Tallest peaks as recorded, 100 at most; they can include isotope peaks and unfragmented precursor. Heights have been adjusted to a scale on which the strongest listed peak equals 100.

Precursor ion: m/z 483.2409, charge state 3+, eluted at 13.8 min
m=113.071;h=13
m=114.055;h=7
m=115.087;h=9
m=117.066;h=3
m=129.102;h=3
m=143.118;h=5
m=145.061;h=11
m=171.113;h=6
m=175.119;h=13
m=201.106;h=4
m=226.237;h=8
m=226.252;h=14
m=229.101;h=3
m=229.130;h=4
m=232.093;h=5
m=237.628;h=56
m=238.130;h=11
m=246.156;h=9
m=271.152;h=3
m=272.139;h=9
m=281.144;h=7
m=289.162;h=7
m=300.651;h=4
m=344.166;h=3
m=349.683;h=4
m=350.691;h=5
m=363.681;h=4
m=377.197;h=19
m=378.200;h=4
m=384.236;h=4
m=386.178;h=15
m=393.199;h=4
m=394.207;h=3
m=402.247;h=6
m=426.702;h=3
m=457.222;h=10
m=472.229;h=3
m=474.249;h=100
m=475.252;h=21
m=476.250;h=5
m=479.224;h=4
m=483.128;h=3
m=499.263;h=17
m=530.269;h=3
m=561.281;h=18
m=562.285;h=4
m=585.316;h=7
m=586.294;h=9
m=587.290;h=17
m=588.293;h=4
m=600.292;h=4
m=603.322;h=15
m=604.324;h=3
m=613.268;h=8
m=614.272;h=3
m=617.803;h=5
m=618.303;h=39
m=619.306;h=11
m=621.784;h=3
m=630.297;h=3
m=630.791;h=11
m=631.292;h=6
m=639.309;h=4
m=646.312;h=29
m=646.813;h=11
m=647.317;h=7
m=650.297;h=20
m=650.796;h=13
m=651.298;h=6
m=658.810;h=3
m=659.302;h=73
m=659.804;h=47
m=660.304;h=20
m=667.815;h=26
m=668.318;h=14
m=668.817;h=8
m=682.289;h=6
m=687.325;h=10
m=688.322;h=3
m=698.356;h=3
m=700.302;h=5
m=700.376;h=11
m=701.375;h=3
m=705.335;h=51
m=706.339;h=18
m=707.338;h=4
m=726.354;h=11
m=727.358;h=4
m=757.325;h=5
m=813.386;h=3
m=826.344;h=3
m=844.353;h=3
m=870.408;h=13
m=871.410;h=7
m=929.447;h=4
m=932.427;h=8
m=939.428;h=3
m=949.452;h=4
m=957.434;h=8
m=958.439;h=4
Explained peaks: y1 +R 175.12, y2 +A 246.16, y3 +M 377.20, y4 +P 474.25, y4^2 237.63, y5 +S 561.28, y5^2 281.14, y6 +G 618.30, y7 +S 705.34, y9 +SR[+0.9840] 949.45, y12^2 +GRD 639.31, y13^2 +G 667.82, b2 +LG 171.11, b4 +GR 384.24, b5 +D 499.26, b6 +S 586.29, y2-NH3 229.13, y4-NH3 457.22, y5-H2O^2 272.14, y6-H2O 600.29, y6-H2O^2 300.65, y7-H2O 687.33, y7-H2O^2 344.17, y9-NH3 932.43, y12-H2O^2 630.30, y12-NH3^2 630.79, y13-H2O^2 658.81, y13-NH3^2 659.30, b7-NH3 726.35, b7-NH3^2 363.68, b8-NH3 813.39, b9-NH3 870.41, b10-NH3 957.43, b10-NH3^2 479.22, a2 143.12, internal SG-CO 117.07, internal SG 145.06, internal PM-CO 201.11, internal PM 229.10, internal SGS 232.09, internal GGR 271.15, internal GGRD 386.18, y4^2 isotope 238.13, y3 isotope 378.20, y4 isotope 475.25, y5 isotope 562.29, y6 isotope 619.31, y12-NH3^2 isotope 631.29, y13-NH3^2 isotope 659.80, y13-NH3^2 2nd isotope 660.30, y13^2 isotope 668.32, y13^2 2nd isotope 668.82, y7-H2O isotope 688.32, y7 isotope 706.34, y7 2nd isotope 707.34, b7-NH3 isotope 727.36, b9-NH3 isotope 871.41, b10-NH3 isotope 958.44
Top hit: LGGRDSR[+0.9840]SGSPMAR
Est. probability: 90%
Elemental formula: C56H98N22O21S | Theoretical neutral mass: 1446.6998 Da | Precursor mass error: +0.8 ppm | Backbone bonds with an ion: 12 of 13 | From protein: Myelin basic protein (MBP, P02686) | Precursor neutral mass: 1446.701 Da

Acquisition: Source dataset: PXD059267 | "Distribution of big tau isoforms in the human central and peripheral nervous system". The sample analysed here came from Homo sapiens. Sample details: material: spinal cord. The peptides come from proteins digested with trypsin. Instrument: Orbitrap Exploris 480 (fragmentation by HCD).